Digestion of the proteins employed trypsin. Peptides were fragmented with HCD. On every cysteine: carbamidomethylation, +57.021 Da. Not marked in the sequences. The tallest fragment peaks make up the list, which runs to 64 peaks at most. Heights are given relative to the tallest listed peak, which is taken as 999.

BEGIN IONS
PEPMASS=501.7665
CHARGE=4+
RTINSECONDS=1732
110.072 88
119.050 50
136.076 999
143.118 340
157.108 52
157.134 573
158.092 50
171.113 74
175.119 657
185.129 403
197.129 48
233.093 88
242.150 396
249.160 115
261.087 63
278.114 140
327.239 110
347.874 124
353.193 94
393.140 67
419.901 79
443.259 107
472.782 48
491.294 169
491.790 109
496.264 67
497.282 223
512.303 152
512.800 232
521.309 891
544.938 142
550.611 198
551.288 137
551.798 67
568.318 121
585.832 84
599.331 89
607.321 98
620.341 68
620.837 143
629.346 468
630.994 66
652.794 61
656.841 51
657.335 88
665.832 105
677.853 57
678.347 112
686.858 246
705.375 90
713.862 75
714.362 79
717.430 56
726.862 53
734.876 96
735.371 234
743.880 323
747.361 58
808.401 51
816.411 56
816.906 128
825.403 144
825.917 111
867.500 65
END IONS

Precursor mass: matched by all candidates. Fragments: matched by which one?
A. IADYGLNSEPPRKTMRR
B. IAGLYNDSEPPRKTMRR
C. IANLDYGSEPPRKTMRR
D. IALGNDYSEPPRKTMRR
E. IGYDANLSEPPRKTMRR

B
Series b and y, matched ions: 12 for A, 18 for B, 12 for C, 14 for D and 11 for E.

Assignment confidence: near certain
Identified fragments: 175.12 = y1 | 472.78 = y7 2+ | 521.31 = y8 2+ | 347.87 = y8 3+ | 585.83 = y9 2+ | 629.35 = y10 2+ | 419.90 = y10 3+ | 686.86 = y11 2+ | 743.88 = y12 2+ | 496.26 = y12 3+ | 825.40 = y13 2+ | 550.61 = y13 3+ | 607.32 = y15 3+ | 630.99 = y16 3+ | 185.13 = b2 | 242.15 = b3 | 747.36 = b7 | 657.34 = b12 2+ | 157.11 = y1-H2O | 158.09 = y1-NH3 | 512.30 = y8-H2O 2+ | 512.80 = y8-NH3 2+ | 620.34 = y10-H2O 2+ | 620.84 = y10-NH3 2+ | 677.85 = y11-H2O 2+ | 678.35 = y11-NH3 2+ | 734.88 = y12-H2O 2+ | 735.37 = y12-NH3 2+ | 816.41 = y13-H2O 2+ | 816.91 = y13-NH3 2+ | 157.13 = a2 | 143.12 = internal GL-CO | 171.11 = internal GL | 278.11 = internal YN | 393.14 = internal YND | 136.08 = imm Y